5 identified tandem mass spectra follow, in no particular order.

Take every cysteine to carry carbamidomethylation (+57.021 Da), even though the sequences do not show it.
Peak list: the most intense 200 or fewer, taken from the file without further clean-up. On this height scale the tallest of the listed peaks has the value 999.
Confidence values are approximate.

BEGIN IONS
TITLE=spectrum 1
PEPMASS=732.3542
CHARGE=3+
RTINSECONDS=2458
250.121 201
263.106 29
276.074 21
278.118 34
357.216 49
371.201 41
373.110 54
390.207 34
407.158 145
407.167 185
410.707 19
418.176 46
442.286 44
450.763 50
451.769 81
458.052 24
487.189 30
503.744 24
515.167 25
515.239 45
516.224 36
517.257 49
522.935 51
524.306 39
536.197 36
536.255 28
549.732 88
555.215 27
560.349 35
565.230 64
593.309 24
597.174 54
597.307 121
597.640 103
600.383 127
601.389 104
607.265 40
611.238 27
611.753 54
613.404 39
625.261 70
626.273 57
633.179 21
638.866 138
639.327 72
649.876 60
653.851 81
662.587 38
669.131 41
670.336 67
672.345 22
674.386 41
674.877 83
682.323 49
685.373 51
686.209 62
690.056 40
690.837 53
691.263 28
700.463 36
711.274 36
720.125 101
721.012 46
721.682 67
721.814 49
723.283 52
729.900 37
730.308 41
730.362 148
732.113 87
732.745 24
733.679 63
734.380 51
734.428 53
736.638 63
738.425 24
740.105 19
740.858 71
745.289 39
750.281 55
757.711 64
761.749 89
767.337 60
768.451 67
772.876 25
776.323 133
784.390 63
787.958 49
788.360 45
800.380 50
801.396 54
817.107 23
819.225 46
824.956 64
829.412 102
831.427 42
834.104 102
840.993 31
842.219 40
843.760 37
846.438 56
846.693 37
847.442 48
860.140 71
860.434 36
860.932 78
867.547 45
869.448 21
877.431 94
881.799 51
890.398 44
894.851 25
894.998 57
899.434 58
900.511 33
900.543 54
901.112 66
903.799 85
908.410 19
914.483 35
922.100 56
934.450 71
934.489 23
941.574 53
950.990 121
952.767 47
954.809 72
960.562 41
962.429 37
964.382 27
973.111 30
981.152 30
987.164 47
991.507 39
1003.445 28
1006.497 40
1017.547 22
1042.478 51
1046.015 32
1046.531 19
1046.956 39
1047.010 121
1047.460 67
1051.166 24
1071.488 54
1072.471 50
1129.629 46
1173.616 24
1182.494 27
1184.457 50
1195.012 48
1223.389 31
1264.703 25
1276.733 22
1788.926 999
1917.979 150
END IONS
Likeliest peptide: NYEPSEEAFDINSVPKEVK
Certainty: 0.90
Assignments:
- 250.121: a2
- 278.118: b2
- 357.216: y3-H2O
- 407.158: b3
- 450.763: y8^2
- 487.189: b4-NH3
- 600.383: y5
- 601.389: y5 isotope
- 729.900: y13-NH3^2
- 768.451: y7-H2O
- 846.438: y15^2
- 900.511: y8
- 950.990: y17-NH3^2
- 1182.494: b10
- 1788.926: y16
- 1917.979: y17

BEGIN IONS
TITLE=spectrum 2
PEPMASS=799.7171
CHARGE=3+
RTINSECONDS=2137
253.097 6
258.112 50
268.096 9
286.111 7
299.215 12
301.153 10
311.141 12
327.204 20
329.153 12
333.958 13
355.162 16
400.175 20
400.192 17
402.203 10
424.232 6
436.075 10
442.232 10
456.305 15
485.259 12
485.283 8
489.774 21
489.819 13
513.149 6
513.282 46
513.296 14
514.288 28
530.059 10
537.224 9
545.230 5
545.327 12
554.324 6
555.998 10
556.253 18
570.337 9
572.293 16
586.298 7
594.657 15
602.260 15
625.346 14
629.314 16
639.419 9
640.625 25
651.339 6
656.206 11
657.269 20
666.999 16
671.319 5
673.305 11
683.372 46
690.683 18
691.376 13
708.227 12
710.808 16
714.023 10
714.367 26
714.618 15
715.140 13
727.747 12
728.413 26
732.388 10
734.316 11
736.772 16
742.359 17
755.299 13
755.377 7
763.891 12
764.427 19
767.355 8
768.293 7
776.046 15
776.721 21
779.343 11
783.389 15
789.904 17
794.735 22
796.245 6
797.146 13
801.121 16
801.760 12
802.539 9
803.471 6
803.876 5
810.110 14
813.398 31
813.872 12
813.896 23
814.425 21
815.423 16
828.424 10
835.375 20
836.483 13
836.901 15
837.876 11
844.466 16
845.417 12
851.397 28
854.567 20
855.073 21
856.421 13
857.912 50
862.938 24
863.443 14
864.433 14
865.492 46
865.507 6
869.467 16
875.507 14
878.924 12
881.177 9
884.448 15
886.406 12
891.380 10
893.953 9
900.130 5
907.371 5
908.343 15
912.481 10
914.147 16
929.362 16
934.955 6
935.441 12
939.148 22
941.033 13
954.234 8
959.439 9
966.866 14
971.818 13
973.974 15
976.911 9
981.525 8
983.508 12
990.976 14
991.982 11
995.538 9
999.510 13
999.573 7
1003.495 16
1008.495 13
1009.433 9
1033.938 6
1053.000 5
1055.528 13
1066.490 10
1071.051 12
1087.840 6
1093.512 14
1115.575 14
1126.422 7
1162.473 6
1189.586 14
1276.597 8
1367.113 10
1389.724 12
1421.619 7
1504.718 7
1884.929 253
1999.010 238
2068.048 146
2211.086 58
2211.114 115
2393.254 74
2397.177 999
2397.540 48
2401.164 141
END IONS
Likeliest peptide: ADAAALCVTCDRDIHSANPLAR
Certainty: 0.90
Assignments:
- 258.112: b3
- 301.153: a4
- 311.141: b4-H2O
- 329.153: b4
- 400.175: b5
- 424.232: y8-H2O^2
- 489.774: y9^2
- 570.337: y5
- 625.346: y11^2
- 673.305: b7
- 714.023: y19^3
- 728.413: y7
- 776.046: y21^3
- 813.398: y14^2
- 813.896: y14^2 isotope
- 835.375: b15^2
- 862.938: y15^2
- 863.443: y15^2 isotope
- 990.976: y17-NH3^2
- 999.510: y17^2
- 1884.929: y16
- 2211.086: y20

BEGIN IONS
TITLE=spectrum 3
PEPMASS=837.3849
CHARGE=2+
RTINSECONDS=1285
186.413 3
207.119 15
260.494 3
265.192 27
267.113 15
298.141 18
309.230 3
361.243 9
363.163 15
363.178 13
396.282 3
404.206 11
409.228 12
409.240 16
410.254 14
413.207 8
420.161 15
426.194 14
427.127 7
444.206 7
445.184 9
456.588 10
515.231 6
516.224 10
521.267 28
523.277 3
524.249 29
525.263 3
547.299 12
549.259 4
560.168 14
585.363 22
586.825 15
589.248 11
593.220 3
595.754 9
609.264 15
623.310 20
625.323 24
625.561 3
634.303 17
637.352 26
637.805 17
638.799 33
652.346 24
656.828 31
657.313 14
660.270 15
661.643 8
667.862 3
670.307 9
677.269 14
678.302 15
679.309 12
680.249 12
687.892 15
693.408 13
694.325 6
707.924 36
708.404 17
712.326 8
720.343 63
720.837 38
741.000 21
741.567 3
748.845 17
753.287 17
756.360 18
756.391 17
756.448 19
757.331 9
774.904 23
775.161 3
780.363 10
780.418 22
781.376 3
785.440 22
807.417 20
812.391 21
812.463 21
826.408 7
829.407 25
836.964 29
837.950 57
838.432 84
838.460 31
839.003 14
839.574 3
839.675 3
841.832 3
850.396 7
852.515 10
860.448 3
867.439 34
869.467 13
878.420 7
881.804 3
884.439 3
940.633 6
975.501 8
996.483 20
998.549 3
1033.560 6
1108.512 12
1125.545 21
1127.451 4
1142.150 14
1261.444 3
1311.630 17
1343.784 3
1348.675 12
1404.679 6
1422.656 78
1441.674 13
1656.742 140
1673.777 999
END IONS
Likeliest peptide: YAQWEESQKDYAR
Certainty: 0.90
Assignments:
- 207.119: a2
- 363.163: b3
- 409.228: y3
- 524.249: y4
- 549.259: b4
- 652.346: y5
- 678.302: b5
- 679.309: b5 isotope
- 720.343: y11^2
- 780.418: y6
- 867.439: y7
- 996.483: y8
- 1108.512: y9-NH3
- 1422.656: y11-NH3
- 1673.777: precursor

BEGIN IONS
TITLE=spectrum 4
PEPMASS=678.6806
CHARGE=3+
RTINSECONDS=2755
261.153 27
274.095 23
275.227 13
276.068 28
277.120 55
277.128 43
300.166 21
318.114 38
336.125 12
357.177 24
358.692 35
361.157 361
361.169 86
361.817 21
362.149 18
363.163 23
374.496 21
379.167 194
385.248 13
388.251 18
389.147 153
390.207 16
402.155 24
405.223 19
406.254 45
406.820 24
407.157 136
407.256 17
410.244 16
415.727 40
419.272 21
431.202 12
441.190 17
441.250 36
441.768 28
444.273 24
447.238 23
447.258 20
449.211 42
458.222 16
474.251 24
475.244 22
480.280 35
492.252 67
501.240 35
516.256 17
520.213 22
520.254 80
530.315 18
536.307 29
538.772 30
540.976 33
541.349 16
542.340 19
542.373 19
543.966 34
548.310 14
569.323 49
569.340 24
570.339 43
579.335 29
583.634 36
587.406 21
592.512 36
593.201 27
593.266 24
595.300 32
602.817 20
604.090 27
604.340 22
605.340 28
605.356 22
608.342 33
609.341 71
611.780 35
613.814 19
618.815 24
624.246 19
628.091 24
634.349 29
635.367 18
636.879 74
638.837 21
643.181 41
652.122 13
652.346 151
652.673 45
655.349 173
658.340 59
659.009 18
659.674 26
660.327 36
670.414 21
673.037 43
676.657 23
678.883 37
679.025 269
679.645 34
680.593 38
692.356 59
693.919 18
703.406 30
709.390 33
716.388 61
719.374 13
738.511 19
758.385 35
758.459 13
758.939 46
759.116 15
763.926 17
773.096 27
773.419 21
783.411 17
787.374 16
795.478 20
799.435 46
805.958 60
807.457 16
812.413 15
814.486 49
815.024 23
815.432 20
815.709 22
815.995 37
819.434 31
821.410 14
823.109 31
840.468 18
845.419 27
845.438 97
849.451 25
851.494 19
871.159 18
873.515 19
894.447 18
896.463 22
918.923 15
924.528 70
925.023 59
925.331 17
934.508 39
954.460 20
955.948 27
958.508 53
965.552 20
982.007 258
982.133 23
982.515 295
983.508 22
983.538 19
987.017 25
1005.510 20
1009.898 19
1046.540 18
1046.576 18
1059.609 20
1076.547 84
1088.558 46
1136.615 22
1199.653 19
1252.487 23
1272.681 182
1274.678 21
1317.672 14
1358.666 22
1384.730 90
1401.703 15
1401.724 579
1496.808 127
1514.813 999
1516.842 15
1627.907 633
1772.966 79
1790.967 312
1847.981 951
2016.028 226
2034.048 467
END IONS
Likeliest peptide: ADGYILEGKELEFYMKK
Certainty: 0.99
Assignments:
- 277.120: EF internal
- 336.125: DGY internal
- 358.692: y5^2
- 379.167: a4
- 389.147: b4-H2O
- 390.207: LEF internal
- 406.254: y3
- 407.157: b4
- 407.256: y3 isotope
- 449.211: DGYI internal
- 474.251: b9^2
- 492.252: a5
- 520.254: b5
- 538.772: b10^2
- 569.323: y4
- 608.342: y9^2
- 692.356: y11-H2O^2
- 716.388: y5
- 845.419: y6
- 958.508: y7
- 982.007: y16^2
- 982.515: y16^2 isotope
- 1076.547: b10
- 1272.681: y10
- 1401.724: y11
- 1496.808: y12-H2O
- 1514.813: y12
- 1627.907: y13
- 1772.966: y14-H2O
- 1790.967: y14
- 1847.981: y15
- 2034.048: precursor

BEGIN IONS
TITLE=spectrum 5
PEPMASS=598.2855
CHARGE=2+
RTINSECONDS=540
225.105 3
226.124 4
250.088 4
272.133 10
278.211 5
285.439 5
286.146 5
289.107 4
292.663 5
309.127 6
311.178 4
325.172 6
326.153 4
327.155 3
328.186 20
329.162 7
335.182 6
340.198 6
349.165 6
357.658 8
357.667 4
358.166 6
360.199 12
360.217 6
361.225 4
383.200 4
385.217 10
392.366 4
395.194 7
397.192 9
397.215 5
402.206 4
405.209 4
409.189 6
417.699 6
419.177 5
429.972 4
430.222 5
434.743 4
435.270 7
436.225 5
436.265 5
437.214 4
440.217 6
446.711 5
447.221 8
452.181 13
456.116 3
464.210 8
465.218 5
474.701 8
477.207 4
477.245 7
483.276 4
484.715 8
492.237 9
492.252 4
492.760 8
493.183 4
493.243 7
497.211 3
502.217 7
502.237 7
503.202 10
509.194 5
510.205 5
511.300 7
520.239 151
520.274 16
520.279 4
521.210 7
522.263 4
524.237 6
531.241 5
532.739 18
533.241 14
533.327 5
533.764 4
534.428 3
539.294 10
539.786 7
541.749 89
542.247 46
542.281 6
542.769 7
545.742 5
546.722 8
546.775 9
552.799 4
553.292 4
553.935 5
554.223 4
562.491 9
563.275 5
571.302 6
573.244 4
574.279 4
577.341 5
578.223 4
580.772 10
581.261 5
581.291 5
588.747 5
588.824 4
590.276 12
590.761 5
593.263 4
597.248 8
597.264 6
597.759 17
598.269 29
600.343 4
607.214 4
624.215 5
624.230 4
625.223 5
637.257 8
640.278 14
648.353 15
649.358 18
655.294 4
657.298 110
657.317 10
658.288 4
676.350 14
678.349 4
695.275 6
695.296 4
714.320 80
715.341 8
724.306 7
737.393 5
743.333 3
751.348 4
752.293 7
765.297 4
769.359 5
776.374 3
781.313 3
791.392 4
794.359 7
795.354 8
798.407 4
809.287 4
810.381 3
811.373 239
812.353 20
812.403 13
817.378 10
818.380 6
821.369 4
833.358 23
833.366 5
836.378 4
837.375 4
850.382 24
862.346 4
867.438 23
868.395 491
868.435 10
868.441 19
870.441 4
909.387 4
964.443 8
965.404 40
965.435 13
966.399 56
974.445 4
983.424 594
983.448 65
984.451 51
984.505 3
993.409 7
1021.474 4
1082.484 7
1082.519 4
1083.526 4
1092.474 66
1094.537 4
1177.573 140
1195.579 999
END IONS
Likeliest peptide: IVDQFMADEK
Certainty: 0.90
Assignments:
- 328.186: b3
- 532.739: y9-H2O^2
- 533.241: y9-H2O^2 isotope
- 541.749: y9^2
- 542.247: y9^2 isotope
- 593.263: y5
- 850.382: y7-H2O
- 868.395: y7
- 965.404: y8-H2O
- 966.399: y8-NH3
- 983.424: y8
- 1082.484: y9

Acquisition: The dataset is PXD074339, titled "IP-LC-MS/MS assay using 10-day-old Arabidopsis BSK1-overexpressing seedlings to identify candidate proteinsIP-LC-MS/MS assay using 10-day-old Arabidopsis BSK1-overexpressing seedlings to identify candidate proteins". Sample origin: Arabidopsis thaliana. Sample conditions: material: seedlings; time: 10 days; extract: anti-GFP immunoprecipitation. Protease: trypsin. Mass spectrometer: timsTOF Pro. Fragmentation method: CID.